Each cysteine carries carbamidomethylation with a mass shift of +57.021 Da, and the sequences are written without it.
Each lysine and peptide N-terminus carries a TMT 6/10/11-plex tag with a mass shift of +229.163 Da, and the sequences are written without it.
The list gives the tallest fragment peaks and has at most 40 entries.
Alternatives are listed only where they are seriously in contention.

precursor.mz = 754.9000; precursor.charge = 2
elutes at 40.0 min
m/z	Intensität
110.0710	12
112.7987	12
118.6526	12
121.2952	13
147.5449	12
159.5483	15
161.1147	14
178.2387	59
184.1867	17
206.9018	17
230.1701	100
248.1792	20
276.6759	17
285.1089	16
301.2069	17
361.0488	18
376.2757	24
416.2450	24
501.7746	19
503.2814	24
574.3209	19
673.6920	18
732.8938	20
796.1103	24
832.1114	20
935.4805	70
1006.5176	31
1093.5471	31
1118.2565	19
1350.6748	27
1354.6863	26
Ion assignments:
- tag ion, 230.17
- y1+, 376.28
- b1+, 416.25
- b2+, 503.28
- b3+, 574.32
- y7+, 935.48
- y8+, 1006.52
- y9+, 1093.55
Candidate sequences:
* WSAPSGASCK: 0.90
Calculated monoisotopic mass: 1507.7859 Da; Precursor error: -0.3 ppm; Explained intensity: 42%; Bond coverage: 4 of 9; From protein: Peroxisomal bifunctional enzyme (EHHADH, A0ABI8A615); Protein's organism: Felis catus; Observed mass: 1507.785 Da

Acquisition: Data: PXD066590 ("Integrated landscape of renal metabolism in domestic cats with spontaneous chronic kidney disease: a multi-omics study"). Material from Felis catus was analysed. Conditions of this sample: material: kidney medulla. Enzyme used for proteolysis: trypsin. Instrument: Orbitrap Fusion Lumos.